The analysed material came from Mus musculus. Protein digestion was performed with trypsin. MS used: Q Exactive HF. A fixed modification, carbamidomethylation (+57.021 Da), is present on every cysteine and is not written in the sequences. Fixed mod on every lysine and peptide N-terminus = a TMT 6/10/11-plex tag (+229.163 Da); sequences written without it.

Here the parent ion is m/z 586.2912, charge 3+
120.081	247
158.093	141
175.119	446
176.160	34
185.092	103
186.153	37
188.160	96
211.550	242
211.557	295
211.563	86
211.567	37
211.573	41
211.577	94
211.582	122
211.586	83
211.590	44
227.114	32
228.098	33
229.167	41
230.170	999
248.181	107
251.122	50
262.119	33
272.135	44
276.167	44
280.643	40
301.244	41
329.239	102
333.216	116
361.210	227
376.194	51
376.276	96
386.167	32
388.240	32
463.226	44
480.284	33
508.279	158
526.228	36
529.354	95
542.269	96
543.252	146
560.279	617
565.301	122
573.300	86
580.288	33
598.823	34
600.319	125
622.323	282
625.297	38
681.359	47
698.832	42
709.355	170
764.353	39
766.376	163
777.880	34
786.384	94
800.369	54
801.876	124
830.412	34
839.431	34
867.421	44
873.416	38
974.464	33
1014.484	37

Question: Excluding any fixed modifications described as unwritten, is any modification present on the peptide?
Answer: No reportable modification.

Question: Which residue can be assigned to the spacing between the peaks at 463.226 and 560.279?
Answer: The residue mass of proline (P) is 97.053, which matches the gap of 97.053.

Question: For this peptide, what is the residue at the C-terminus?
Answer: Arginine (R)

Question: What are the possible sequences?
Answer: MFGGSGTSSRPSSNR - 0.99

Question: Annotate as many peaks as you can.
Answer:
120.081	F immonium
158.093	y1-NH3
175.119	y1
185.092	internal-PS
230.170	tag ion
262.119	internal-FGG
272.135	y2-NH3
280.643	y5^2
333.216	a1
361.210	b1
376.194	y3
386.167	internal-PSSN
463.226	y4
480.284	a2
508.279	b2
542.269	y5-H2O
543.252	y5-NH3
560.279	y5
565.301	b3
580.288	precursor-H2O^3
622.323	b4
625.297	y13^2
681.359	a5
698.832	y14^2
709.355	b5
766.376	b6
786.384	y7-NH3
839.431	a7
867.421	b7
873.416	y8-NH3
974.464	y9-NH3

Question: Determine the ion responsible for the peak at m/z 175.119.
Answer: The m/z 175.119 peak is y1, meaning the last residue (R), charge 1+.